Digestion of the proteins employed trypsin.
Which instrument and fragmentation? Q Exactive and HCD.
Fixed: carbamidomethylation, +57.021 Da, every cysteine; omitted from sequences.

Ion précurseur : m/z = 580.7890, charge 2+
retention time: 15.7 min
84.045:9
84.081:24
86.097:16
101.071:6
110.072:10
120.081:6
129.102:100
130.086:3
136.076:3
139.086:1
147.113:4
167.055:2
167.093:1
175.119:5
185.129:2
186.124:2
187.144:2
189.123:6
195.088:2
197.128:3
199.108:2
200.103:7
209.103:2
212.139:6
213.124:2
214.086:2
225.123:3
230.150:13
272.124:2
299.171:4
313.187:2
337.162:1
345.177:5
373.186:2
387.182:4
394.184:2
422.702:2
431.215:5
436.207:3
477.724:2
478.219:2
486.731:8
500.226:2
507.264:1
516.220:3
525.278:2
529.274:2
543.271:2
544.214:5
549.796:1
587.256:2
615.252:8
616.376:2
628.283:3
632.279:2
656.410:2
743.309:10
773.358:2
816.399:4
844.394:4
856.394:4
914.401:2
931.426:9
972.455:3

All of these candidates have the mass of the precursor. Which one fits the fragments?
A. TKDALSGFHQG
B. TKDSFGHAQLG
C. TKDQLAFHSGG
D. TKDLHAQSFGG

Choice B, TKDSFGHAQLG. Compare the matched b and y ions: 7 for A, 13 for B, 5 for C and 5 for D.

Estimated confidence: 0.99
Fragment matches: 84.081: Imm-K-NH3; 86.097: Imm-L/I; 230.150: b2; 110.072: Imm-H; 84.045: Imm-Q-NH3; 931.426: y9; 486.731: b9^2+; 101.071: Imm-Q; 189.123: y2; 120.081: Imm-F; 212.139: b2-H2O; 345.177: b3; 844.394: b8; 816.399: y8; 387.182: b7^2+; 299.171: y3-H2O; 972.455: b9; 422.702: b8^2+; 525.278: y5; 914.401: y9-NH3; 773.358: b7; 394.184: internal GHAQ; 543.271: b10^2+; 478.219: b9-NH3^2+; 477.724: b9-H2O^2+; 213.124: b2-NH3; 313.187: internal AQL; 337.162: internal HAQ